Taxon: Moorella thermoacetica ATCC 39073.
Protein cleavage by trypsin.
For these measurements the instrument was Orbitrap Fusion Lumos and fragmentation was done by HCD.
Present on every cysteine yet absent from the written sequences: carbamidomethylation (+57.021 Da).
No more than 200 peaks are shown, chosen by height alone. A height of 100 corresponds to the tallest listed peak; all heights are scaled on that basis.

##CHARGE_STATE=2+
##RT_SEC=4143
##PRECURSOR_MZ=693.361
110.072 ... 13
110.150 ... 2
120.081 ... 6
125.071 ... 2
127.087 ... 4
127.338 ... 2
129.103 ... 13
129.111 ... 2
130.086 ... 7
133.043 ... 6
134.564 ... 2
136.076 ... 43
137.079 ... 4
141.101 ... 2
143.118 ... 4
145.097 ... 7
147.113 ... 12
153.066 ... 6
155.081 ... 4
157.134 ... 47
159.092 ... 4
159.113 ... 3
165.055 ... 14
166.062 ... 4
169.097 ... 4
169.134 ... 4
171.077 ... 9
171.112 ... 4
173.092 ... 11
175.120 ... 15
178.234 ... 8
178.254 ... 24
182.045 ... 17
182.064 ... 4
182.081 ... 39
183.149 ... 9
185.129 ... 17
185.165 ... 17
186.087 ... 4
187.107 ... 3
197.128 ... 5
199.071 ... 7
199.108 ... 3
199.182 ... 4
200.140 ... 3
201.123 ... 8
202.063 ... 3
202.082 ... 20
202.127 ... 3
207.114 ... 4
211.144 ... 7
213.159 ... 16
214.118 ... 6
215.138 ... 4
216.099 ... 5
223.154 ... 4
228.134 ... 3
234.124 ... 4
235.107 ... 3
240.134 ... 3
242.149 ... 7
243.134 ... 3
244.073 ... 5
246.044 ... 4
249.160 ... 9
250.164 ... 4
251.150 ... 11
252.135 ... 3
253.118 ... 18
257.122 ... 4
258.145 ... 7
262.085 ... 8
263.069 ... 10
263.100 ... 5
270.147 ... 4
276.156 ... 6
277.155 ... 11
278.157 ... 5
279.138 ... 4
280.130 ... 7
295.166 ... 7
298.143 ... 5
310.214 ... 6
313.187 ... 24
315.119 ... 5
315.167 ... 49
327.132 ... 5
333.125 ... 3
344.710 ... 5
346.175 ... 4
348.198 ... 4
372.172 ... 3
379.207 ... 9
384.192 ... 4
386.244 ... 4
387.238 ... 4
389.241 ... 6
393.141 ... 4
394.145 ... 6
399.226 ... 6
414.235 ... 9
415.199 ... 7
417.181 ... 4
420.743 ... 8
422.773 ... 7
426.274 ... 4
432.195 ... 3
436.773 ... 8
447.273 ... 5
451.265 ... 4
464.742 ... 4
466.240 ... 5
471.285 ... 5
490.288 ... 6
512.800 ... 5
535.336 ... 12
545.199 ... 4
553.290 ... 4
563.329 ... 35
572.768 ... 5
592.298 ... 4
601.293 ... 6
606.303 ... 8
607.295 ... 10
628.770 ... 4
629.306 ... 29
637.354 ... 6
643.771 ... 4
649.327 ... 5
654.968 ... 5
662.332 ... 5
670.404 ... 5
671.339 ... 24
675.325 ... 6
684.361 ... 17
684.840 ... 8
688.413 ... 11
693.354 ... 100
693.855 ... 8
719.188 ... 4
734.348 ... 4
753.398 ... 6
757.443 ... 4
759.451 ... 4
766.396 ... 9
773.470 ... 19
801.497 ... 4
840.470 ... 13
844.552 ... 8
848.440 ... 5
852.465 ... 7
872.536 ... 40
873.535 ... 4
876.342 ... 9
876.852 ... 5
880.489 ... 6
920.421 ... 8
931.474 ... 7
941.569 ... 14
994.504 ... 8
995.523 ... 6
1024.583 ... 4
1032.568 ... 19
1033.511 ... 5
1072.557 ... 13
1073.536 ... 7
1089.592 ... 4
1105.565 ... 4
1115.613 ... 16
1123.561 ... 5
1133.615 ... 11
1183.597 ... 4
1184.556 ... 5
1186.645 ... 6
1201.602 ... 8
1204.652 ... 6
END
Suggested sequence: AIQIHPLVCTAY
Match confidence: 90%
Other contenders: nothing close
Elemental formula: C63H100N16O17S | Theoretical neutral mass: 1384.7173 Da | Cleavages seen: 9 of 11 | Observed mass: 1384.707 Da | Residues the ladder does not order: A1-I2, P6-L7
Labelled peaks: y1 182.081, y2 253.118, y9 1073.536, y10 1201.602, b2 185.129, b3 313.187, b4 426.274, b5 563.329, b7 773.470, b7++ 387.238, b8 872.536, b8++ 436.773, b9 1032.568, b10 1133.615, b11 1204.652, y2-H2O 235.107, y10-H2O 1183.597, y10-H2O++ 592.298, b10-H2O 1115.613, b11-H2O 1186.645, a2 157.134, a5 535.336, p-H2O++ 684.361, int(PLV) 310.214, int(CTA) 333.125, int(QIH) 379.207, int(VCTA) 432.195, int(HPLV) 447.273, immonium H 110.072, immonium C(cam) 133.043, immonium Y 136.076, immonium Y iso1 137.079, b8 iso1 873.535